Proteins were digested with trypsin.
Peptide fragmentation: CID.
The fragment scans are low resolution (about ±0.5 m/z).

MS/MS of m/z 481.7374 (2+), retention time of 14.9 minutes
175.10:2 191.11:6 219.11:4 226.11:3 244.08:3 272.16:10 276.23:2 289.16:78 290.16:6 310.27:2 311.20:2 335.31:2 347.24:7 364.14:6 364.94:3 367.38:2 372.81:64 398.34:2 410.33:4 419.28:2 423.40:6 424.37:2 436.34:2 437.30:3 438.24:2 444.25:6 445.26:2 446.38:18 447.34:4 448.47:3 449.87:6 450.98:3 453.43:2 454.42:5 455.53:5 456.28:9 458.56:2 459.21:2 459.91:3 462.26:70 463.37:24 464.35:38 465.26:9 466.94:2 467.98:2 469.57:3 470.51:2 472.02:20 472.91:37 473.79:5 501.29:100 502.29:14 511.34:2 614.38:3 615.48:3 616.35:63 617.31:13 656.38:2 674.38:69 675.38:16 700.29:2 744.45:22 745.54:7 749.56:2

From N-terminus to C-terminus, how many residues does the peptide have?
Residues: 8.

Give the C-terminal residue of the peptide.
R, arginine.

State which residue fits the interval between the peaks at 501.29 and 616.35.
A residue mass of 115.03, that of aspartate (D), matches the observed gap of 115.06.

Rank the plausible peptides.
AFKDPDNR
ID confidence: 99%

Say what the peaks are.
  191.11 a2
  219.11 b2
  272.16 y2-NH3
  289.16 y2
  347.24 b3
  372.81 y6^2+
  444.25 b4-H2O
  446.38 y7^2+
  462.26 b4
  463.37 b4 13C
  472.91 prec-H2O^2+
  501.29 y4
  502.29 y4 13C
  616.35 y5
  617.31 y5 13C
  656.38 b6-H2O
  674.38 b6
  675.38 b6 13C
  744.45 y6
  745.54 y6 13C

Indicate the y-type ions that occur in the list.
y2, y4, y5, y6 and y7.

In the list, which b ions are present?
b2, b3, b4 and b6.

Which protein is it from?
Radical SAM superfamily enzyme, MoaA/NifB/PqqE/SkfB family (SAMN02745229_00453, A0A1M5T0C9, Butyrivibrio fibrisolvens), residues 64 to 71.